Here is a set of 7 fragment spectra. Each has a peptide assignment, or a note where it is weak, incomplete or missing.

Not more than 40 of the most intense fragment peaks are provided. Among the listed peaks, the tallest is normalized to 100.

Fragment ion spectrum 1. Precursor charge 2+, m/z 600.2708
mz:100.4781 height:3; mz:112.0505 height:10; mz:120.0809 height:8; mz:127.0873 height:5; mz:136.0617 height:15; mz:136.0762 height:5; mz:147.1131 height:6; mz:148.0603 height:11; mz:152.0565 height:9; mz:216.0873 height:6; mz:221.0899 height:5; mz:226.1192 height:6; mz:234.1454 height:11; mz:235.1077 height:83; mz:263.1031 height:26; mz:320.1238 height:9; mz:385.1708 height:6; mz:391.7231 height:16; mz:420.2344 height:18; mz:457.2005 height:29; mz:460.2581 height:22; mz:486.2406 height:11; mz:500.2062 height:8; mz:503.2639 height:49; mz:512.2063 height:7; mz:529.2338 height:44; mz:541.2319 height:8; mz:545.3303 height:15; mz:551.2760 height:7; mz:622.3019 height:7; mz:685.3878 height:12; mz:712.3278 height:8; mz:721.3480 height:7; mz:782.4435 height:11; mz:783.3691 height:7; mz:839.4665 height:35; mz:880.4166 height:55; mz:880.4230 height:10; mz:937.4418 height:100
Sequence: DFGPAS(+79.97)PTLSK, probability 99%
Molecular formula: C50H79N12O20P; Monoisotopic mass: 1198.5271 Da; Mass error: -0.1 ppm; Specificity: one end was not made by the enzyme; Order not fixed by the main ion series: D1-F2, P7-L9
Identified fragments: imm F (120.0809); y(1) (147.1131); int GPA (226.1192); y(2) (234.1454); a(2) (235.1077); b(2) (263.1031); b(3) (320.1238); y(8)-H3PO4^2+ (391.7231); y(9)-H3PO4^2+ (420.2344); y(5) (545.3303); y(7)-H3PO4 (685.3878); y(6) (712.3278); y(8)-H3PO4 (782.4435); y(7) (783.3691); y(9)-H3PO4 (839.4665); y(8) (880.4166); y(9) (937.4418)

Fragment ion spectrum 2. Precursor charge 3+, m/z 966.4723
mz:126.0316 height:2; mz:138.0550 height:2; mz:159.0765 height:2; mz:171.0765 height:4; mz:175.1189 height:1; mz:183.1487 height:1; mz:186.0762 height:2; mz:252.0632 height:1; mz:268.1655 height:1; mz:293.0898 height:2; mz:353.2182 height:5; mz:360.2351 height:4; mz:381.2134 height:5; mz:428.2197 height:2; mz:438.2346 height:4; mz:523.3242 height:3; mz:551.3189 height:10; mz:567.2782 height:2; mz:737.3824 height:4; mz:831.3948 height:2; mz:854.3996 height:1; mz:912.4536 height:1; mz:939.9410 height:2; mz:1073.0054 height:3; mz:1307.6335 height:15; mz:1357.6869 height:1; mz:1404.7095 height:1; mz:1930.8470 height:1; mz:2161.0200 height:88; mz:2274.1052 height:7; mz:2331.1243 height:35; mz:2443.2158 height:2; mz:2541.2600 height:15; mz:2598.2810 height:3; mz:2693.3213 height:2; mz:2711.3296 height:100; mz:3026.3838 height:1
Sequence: GEP(+15.99)GPIGIP(+15.99)GLAGQQGEP(+15.99)GPQGP(+15.99)P(+15.99)GPDGKR, probability 15%; or GEP(+15.99)GPIGIP(+15.99)GLAGQQGEP(+15.99)GPQGPP(+15.99)GP(+15.99)DGKR, probability 15%
Identified fragments, taking the likeliest candidate: a(2) (159.0765); int P(+15.99)G (171.0765); y(1) (175.1189); int GPI (268.1655); y(3) (360.2351); int P(+15.99)GPI (381.2134); y(8)^2+ (428.2197); int P(+15.99)GPIG (438.2346); int P(+15.99)GPIGI (551.3189); b(6) (567.2782); b(8) (737.3824); y(9) (912.4536); y(13) (1307.6335); b(15) (1404.7095); y(22) (2161.0200); y(23) (2274.1052); y(24) (2331.1243); y(26) (2541.2600); y(27) (2598.2810); y(28)-H2O (2693.3213); y(28) (2711.3296)

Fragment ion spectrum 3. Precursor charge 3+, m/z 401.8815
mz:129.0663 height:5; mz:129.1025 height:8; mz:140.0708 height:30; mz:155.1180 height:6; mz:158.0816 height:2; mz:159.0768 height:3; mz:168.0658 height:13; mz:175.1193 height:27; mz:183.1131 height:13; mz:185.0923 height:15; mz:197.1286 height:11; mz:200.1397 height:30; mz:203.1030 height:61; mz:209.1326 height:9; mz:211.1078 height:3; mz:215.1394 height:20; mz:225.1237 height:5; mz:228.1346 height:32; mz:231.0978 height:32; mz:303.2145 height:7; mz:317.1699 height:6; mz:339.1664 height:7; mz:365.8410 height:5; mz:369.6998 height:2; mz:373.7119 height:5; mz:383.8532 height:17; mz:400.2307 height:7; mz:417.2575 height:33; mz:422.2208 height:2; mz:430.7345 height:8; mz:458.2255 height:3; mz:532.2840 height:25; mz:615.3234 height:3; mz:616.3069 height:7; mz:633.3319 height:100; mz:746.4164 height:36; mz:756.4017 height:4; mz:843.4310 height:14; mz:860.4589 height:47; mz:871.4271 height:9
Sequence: TEINITDNKR, probability 99%
Molecular formula: C49H86N16O19; Monoisotopic mass: 1202.6255 Da; Mass error: -2.4 ppm; Taxon: Exaiptasia diaphana; Specificity: one end was not made by the enzyme; Order not fixed by the main ion series: T1-E2
Identified fragments: y(1) (175.1193); int IT-H2O (197.1286); int IN-CO (200.1397); a(2) (203.1030); y(3)^2+ (209.1326); int IT (215.1394); int IN (228.1346); b(2) (231.0978); y(2) (303.2145); y(5)^2+ (317.1699); y(6)^2+ (373.7119); y(3)-NH3 (400.2307); y(3) (417.2575); y(7)-NH3^2+ (422.2208); y(7)^2+ (430.7345); b(4) (458.2255); y(4) (532.2840); y(5)-H2O (615.3234); y(5)-NH3 (616.3069); y(5) (633.3319); y(6) (746.4164); y(7)-NH3 (843.4310); y(7) (860.4589)

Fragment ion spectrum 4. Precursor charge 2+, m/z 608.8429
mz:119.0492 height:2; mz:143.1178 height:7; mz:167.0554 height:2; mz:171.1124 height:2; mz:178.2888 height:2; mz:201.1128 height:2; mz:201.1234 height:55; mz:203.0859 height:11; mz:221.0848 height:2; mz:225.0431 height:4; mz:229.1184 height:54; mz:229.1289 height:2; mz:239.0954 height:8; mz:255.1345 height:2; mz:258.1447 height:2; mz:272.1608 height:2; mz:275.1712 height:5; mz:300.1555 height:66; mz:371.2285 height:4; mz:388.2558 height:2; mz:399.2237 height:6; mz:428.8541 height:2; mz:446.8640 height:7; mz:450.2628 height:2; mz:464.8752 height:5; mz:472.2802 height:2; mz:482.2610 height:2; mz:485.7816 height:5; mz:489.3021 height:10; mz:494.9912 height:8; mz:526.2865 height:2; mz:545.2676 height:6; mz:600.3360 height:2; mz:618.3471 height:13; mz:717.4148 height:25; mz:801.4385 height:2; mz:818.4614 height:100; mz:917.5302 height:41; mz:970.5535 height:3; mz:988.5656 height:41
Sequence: DLAVTVETLQK, probability 99%
Molecular formula: C53H93N13O19; Monoisotopic mass: 1215.6711 Da; Mass error: +0.1 ppm; Specificity: one end was not made by the enzyme; Order not fixed by the main ion series: D1-L2, Q10-K11
Identified fragments: int AV-CO (143.1178); int AV (171.1124); a(2) (201.1234); b(2) (229.1184); y(2)-NH3 (258.1447); a(3) (272.1608); y(2) (275.1712); b(3) (300.1555); y(3)-NH3 (371.2285); y(3) (388.2558); b(4) (399.2237); y(8)-H2O^2+ (450.2628); y(4)-NH3 (472.2802); b(5)-H2O (482.2610); y(9)-H2O^2+ (485.7816); y(4) (489.3021); y(5) (618.3471); y(6) (717.4148); y(7)-NH3 (801.4385); y(7) (818.4614); y(8) (917.5302); y(9)-H2O (970.5535); y(9) (988.5656)

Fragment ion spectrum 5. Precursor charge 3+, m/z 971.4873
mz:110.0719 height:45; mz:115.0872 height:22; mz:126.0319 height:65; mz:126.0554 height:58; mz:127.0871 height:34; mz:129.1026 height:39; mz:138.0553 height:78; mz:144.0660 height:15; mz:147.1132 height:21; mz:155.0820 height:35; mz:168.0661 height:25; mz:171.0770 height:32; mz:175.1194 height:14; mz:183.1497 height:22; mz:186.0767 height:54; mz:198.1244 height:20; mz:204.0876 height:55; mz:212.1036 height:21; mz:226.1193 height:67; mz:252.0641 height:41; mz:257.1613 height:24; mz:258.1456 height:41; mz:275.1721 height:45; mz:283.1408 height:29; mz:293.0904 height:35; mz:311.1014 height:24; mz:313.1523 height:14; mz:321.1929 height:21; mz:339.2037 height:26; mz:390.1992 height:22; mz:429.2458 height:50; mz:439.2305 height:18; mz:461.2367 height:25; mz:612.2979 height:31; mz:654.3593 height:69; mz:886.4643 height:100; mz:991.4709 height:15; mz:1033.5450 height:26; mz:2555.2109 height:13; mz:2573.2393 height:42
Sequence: LPQPNQGEVQGLHENQQQPTNLADQK selected as M+1, probability 55%
Identified fragments: imm H (110.0719); y(1)-H2O (129.1026); y(1) (147.1132); a(2) (183.1497); y(2)-H2O (257.1613); y(2)-NH3 (258.1456); y(2) (275.1721); int PTN (313.1523); b(3)-H2O (321.1929); b(3) (339.2037); y(3) (390.1992); y(4) (461.2367); int PTNLAD (612.2979); y(8) (886.4643); y(23)-H2O (2555.2109); y(23) (2573.2393)

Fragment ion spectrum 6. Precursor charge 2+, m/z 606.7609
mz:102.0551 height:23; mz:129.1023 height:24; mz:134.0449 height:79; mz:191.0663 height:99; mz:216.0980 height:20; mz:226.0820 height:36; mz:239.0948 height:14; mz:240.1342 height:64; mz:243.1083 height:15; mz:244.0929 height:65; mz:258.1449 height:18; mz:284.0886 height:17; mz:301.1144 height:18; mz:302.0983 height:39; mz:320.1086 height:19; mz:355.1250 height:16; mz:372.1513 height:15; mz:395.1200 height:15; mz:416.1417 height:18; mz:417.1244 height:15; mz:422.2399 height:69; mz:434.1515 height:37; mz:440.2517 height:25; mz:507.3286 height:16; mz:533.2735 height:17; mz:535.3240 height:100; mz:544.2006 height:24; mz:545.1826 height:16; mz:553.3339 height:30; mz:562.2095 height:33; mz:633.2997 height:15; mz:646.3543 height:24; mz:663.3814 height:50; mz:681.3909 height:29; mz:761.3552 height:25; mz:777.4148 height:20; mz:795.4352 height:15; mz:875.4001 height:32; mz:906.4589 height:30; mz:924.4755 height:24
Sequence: EKS(+79.97)LLQNEGD, probability 99%
Molecular formula: C46H78N13O23P; Monoisotopic mass: 1211.5071 Da; Mass error: +0.1 ppm; Specificity: one end was not made by the enzyme; Order not fixed by the main ion series: E1-K2, S3-L5
Identified fragments: a(1) (102.0551); y(1) (134.0449); y(2) (191.0663); int NE-CO (216.0980); int NE-H2O (226.0820); b(2)-H2O (240.1342); int QN (243.1083); int NE (244.0929); b(2) (258.1449); int NEG (301.1144); y(3)-H2O (302.0983); y(3) (320.1086); int QNE (372.1513); y(4)-H2O (416.1417); y(4)-NH3 (417.1244); y(4) (434.1515); b(4)-H3PO4 (440.2517); y(5)-H2O (544.2006); y(5)-NH3 (545.1826); b(5)-H3PO4 (553.3339); y(5) (562.2095); b(5)-H2O (633.2997); b(6)-H3PO4 (681.3909); b(6)-H2O (761.3552); b(7)-H3PO4 (795.4352); b(7)-H2O (875.4001); b(8)-H3PO4 (924.4755)

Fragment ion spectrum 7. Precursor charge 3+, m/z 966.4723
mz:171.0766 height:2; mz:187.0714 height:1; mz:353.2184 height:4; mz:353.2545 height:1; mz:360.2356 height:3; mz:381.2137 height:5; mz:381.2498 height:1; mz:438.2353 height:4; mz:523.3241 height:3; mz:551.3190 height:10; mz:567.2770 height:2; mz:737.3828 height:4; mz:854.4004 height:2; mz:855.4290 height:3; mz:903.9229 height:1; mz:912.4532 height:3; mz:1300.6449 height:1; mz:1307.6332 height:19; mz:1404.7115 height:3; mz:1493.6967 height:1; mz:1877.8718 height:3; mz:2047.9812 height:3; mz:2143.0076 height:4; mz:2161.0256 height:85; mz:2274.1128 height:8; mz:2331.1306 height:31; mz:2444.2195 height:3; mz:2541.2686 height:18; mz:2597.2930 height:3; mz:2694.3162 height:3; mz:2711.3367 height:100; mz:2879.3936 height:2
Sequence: GEP(+15.99)GPIGIP(+15.99)GLAGQQGEP(+15.99)GPQGP(+15.99)P(+15.99)GPDGKR, probability 15%; or GEP(+15.99)GPIGIP(+15.99)GLAGQQGEP(+15.99)GPQGPP(+15.99)GP(+15.99)DGKR, probability 15%
Identified fragments, taking the likeliest candidate: int P(+15.99)G (171.0766); b(2) (187.0714); y(3) (360.2356); int P(+15.99)GPI (381.2137); int PIGI (381.2498); int P(+15.99)GPIG (438.2353); int P(+15.99)GPIGI (551.3190); b(6) (567.2770); b(8) (737.3828); y(8) (855.4290); y(18)^2+ (903.9229); y(9) (912.4532); y(13) (1307.6332); b(15) (1404.7115); y(15) (1493.6967); y(19) (1877.8718); y(21) (2047.9812); y(22)-H2O (2143.0076); y(22) (2161.0256); y(23) (2274.1128); y(24) (2331.1306); y(25) (2444.2195); y(26) (2541.2686); y(28)-NH3 (2694.3162); y(28) (2711.3367)

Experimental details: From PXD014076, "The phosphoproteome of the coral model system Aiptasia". Material from Exaiptasia diaphana was analysed. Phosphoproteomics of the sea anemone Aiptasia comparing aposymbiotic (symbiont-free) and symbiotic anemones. Peptides were generated by digestion with trypsin. Multiply charged fragments may be listed at their singly charged m/z, since the data were charge-deconvoluted.